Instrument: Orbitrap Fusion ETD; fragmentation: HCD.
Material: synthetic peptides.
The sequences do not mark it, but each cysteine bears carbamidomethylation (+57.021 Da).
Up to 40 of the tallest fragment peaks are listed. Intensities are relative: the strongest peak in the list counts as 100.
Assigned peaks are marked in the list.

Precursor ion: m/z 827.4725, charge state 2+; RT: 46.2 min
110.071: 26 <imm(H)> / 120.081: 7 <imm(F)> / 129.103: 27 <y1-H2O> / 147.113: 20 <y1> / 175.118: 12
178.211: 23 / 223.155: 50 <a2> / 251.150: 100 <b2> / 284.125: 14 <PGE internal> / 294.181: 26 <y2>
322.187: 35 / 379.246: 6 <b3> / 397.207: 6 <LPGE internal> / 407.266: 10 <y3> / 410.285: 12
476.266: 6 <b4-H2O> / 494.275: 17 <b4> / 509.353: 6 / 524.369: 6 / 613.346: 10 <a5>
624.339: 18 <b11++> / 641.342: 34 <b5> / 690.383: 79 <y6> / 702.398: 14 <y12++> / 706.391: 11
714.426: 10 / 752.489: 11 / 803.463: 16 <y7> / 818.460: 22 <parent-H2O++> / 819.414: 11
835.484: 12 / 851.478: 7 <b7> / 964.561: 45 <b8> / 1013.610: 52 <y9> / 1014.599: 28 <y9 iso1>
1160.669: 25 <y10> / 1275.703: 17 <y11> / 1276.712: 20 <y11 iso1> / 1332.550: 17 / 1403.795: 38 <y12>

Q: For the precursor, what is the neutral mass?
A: A neutral mass of 1652.930 Da follows from (m/z − 1.00728) × 2.

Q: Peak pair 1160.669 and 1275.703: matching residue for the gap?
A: That is a gap of 115.034, so it matches aspartate (D) (residue mass 115.027).

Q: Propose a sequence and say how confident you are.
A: HLKDFPILPGEIFK (secure, 99%)

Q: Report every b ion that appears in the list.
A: b2, b3, b4, b5, b7, b8 and b11.

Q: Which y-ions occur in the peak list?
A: y1, y2, y3, y6, y7, y9, y10, y11 and y12.